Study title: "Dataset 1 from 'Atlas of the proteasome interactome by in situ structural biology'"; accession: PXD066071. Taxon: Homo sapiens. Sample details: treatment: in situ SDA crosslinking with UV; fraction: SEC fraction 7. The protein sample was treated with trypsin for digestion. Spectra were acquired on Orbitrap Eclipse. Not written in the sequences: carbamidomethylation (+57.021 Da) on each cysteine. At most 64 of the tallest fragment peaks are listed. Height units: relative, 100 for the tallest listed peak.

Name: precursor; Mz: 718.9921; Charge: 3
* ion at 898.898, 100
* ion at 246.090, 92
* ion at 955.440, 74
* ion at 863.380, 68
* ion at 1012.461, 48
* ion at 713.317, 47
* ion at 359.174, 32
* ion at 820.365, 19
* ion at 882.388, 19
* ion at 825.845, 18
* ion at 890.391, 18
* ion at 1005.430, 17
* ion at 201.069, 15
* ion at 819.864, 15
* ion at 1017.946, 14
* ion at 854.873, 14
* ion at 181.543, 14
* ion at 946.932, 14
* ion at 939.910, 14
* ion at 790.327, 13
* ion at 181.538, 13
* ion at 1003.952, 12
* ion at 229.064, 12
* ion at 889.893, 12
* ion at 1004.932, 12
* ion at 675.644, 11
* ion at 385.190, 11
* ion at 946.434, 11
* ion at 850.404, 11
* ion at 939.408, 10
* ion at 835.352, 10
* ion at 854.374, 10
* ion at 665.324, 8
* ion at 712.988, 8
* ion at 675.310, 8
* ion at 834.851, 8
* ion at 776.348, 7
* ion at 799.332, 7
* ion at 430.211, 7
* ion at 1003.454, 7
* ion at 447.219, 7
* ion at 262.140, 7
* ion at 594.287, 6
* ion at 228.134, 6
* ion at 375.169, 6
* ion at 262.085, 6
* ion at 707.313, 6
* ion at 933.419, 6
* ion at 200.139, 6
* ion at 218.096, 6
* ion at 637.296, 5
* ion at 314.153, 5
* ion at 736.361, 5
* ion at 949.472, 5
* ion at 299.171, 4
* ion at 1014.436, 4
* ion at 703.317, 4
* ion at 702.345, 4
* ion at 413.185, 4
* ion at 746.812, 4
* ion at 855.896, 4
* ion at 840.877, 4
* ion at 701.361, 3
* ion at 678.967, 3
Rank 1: none found